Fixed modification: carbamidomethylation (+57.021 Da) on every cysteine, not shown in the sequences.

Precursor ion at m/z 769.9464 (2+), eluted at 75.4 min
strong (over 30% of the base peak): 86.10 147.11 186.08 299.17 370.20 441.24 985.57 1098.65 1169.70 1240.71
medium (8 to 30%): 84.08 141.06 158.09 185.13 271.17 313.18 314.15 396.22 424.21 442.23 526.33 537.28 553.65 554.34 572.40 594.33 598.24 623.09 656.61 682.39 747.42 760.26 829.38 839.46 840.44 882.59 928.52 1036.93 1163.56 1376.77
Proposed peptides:
1) NALAAIGNDQVILVK: fairly high
Formula: C68H119N19O21; Monoisotopic mass: 1537.8828 Da; Precursor mass error: -3.0 ppm; Share of listed intensity explained: 64%; Backbone bonds with an ion: 6 of 14; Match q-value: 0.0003; Protein match: ABC-type glutamine/glutamate/polar amino acids transport system, permease protein (glnP, I3R7B5); Location: 200-214; Protein's organism: Haloferax mediterranei; Order not shown by the fragments: N1-A2, G7-V14
Labelled peaks: 86.10 imm. L/I | 147.11 y1 | 158.09 a2 | 185.13 int AL | 186.08 b2 | 299.17 b3 | 424.21 b5-NH3 | 441.24 b5 | 526.33 a6 | 554.34 b6 | 594.33 b7-NH3 | 985.57 y9 | 1098.65 y10 | 1169.70 y11 | 1240.71 y12

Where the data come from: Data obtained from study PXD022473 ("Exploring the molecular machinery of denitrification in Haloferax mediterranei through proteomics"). The sample under study is from Haloferax mediterranei ATCC 33500. Experimental condition: strain: R-4 (ATCC 33500); material: membrane fraction (detergent micelles); genotype: wild type; treatment: anaerobic with 50 mM nitrate (denitrifying); time: 6 days anaerobic incubation; medium: 20% salt water with 0.5% yeast extract; extract: Triton X-100 solubilised membrane proteins; method: reversed-phase peptide LC, positive ESI QTOF, Auto MS/MS. The proteins were cleaved with trypsin. The technique used to fragment the peptides was CID.